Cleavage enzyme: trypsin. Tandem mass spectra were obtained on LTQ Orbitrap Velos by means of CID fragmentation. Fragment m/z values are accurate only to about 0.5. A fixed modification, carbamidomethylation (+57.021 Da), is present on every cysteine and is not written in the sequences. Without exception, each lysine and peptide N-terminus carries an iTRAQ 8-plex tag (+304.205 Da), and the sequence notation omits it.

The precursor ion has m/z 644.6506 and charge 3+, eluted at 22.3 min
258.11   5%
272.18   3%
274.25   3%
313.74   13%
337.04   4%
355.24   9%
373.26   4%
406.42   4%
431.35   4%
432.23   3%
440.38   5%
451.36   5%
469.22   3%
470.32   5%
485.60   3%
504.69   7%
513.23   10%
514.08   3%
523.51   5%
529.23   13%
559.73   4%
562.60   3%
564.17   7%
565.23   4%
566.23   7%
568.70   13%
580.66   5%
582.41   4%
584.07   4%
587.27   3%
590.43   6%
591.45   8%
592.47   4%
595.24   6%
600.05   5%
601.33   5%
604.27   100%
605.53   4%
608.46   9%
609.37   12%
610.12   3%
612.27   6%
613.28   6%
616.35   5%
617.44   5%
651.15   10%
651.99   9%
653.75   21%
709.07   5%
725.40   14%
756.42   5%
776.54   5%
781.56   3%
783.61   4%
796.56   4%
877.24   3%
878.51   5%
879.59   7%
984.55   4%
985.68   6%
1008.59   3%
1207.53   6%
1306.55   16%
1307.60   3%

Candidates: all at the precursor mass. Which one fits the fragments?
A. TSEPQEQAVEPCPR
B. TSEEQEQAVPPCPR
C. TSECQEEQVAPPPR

B = TSEEQEQAVPPCPR. The counts of b and y ions that match are 4 for A, 12 for B and 2 for C.

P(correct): 99%
Annotated peaks:
mz,ion
272.18,y2
529.23,y4
313.74,y5++
725.40,y6
591.45,y10++
1008.59,b6
568.70,b7++
1207.53,b8
1306.55,b9
653.75,b9++
609.37,y5-NH3
604.27,b8++ or b3-H2O
1307.60,b9 iso1